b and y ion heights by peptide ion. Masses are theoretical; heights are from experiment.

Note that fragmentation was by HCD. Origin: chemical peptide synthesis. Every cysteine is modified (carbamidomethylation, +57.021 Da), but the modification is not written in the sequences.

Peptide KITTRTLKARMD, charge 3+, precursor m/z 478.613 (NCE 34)
* 134.04/5 [y(1)]
* 242.19/2 [b(2)]
* 492.22/3 [y(4)]
* 495.78/1 [y(8)²⁺]
* 546.30/6 [y(9)²⁺]
* 596.83/100 [y(10)²⁺]
* 620.32/3 [y(5)]
* 653.37/79 [y(11)²⁺]
* 834.45/2 [y(7)]

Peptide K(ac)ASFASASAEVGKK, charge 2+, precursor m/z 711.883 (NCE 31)
* 147.11/3 [y(1)]
* 242.15/63 [b(2)]
* 275.21/4 [y(2)]
* 329.18/40 [b(3)]
* 332.23/16 [y(3)]
* 431.30/16 [y(4)]
* 474.26/2 [y(10)²⁺]
* 476.25/8 [b(4)]
* 547.29/4 [b(5)]
* 560.34/5 [y(5)]
* 591.31/10 [y(12)²⁺]
* 626.83/2 [y(13)²⁺]
* 631.38/7 [y(6)]
* 718.41/19 [y(7)]
* 789.45/21 [y(8)]
* 876.48/60 [y(9)]
* 947.52/59 [y(10)]
* 1094.58/35 [y(11)]
* 1181.62/100 [y(12)]
* 1252.65/18 [y(13)]

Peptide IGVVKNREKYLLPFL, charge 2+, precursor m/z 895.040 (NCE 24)
* 270.18/5 [b(3)]
* 279.17/7 [y(2)]
* 369.25/2 [b(4)]
* 376.22/92 [y(3)]
* 489.31/13 [y(4)]
* 650.89/13 [b(11)²⁺]
* 707.43/100 [b(12)²⁺]
* 710.92/2 [y(11)²⁺]
* 755.96/16 [b(13)²⁺]
* 760.45/2 [y(12)²⁺]
* 765.45/2 [y(6)]
* 829.49/26 [b(14)²⁺]
* 838.50/4 [y(14)²⁺]
* 893.55/2 [y(7)]
* 896.53/4 [b(8)]
* 1024.63/6 [b(9)]
* 1187.69/4 [b(10)]
* 1292.74/3 [y(10)]
* 1300.77/11 [b(11)]
* 1413.86/68 [b(12)]

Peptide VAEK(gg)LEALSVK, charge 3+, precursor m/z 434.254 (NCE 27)
* 147.11/29 [y(1)]
* 171.11/78 [b(2)]
* 223.65/3 [y(4)²⁺]
* 246.18/14 [y(2)]
* 259.17/2 [y(5)²⁺]
* 271.65/6 [b(4)²⁺]
* 300.16/6 [b(3)]
* 328.19/3 [b(5)²⁺]
* 333.21/49 [y(3)]
* 380.23/2 [y(7)²⁺]
* 392.71/3 [b(6)²⁺]
* 446.30/36 [y(4)]
* 501.30/22 [y(8)²⁺]
* 517.33/85 [y(5)]
* 542.29/11 [b(4)]
* 565.82/100 [y(9)²⁺]
* 601.34/45 [y(10)²⁺]
* 646.38/80 [y(6)]
* 655.38/12 [b(5)]
* 759.46/49 [y(7)]
* 784.42/5 [b(6)]
* 855.46/7 [b(7)]
* 1001.60/8 [y(8)]

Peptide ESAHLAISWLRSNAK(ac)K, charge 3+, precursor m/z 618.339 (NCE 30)
* 147.11/28 [y(1)]
* 217.08/2 [b(2)]
* 317.22/10 [y(2)]
* 388.26/4 [y(3)]
* 425.18/20 [b(4)]
* 522.80/2 [y(8)²⁺]
* 538.26/15 [b(5)]
* 566.32/20 [y(9)²⁺]
* 589.33/5 [y(5)]
* 609.30/13 [b(6)]
* 622.86/25 [y(10)²⁺]
* 658.38/100 [y(11)²⁺]
* 714.92/96 [y(12)²⁺]
* 722.38/5 [b(7)]
* 733.38/8 [b(13)²⁺]
* 745.43/2 [y(6)]
* 768.90/15 [b(14)²⁺]
* 783.45/21 [y(13)²⁺]
* 818.97/9 [y(14)²⁺]
* 853.95/14 [b(15)²⁺]
* 858.52/4 [y(7)]
* 862.48/2 [y(15)²⁺]
* 1044.59/2 [y(8)]
* 1131.63/9 [y(9)]
* 1315.75/2 [y(11)]

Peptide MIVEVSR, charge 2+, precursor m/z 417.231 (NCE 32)
* 175.12/8 [y(1)]
* 245.13/18 [b(2)]
* 262.15/4 [y(2)]
* 344.20/5 [b(3)]
* 361.22/17 [y(3)]
* 473.24/1 [b(4)]
* 490.26/29 [y(4)]
* 572.31/2 [b(5)]
* 589.33/100 [y(5)]
* 702.41/16 [y(6)]

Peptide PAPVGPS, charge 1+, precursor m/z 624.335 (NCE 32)
* 169.10/14 [b(2)]
* 203.10/12 [y(2)]
* 260.12/37 [y(3)]
* 266.15/15 [b(3)]
* 359.19/5 [y(4)]
* 365.22/14 [b(4)]
* 422.24/22 [b(5)]
* 456.25/100 [y(5)]
* 527.28/14 [y(6)]